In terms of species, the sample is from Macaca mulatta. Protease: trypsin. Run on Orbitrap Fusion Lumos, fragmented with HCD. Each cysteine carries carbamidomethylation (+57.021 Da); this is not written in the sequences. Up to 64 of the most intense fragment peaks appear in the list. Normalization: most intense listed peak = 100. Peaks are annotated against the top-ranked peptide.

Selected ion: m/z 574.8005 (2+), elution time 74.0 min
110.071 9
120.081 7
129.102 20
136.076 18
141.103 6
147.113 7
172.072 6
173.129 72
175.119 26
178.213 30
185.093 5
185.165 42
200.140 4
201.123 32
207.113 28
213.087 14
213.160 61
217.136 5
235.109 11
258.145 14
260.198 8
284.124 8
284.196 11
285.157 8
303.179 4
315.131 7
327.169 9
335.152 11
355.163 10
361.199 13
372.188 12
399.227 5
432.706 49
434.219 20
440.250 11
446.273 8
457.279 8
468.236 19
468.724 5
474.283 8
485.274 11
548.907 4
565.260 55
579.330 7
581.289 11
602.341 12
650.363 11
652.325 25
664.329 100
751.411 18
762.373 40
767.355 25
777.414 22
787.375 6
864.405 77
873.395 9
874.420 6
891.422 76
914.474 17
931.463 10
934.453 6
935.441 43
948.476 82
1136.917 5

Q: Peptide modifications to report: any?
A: The answer is no.

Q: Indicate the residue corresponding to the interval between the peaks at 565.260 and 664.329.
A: For a gap of 99.069, the match is valine (V), with residue mass 99.068.

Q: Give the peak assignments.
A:
  173.129 a2
  175.119 y1
  201.123 b2
  258.145 b3
  285.157 LGN internal
  335.152 y2
  355.163 b4-NH3
  372.188 b4
  434.219 y3
  457.279 a5
  485.274 b5
  565.260 y4
  664.329 y5
  777.414 y6
  874.420 y7-NH3
  948.476 y8

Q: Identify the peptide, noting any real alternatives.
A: SLGNIVMVCR (very strong)
Likely also present: VLAPDAFVCR, charge 2, m/z 574.30; its peaks: b2 213.160, b3 284.196, y4 581.289, y5 652.325, y6 767.355, y7 864.405, y8 935.441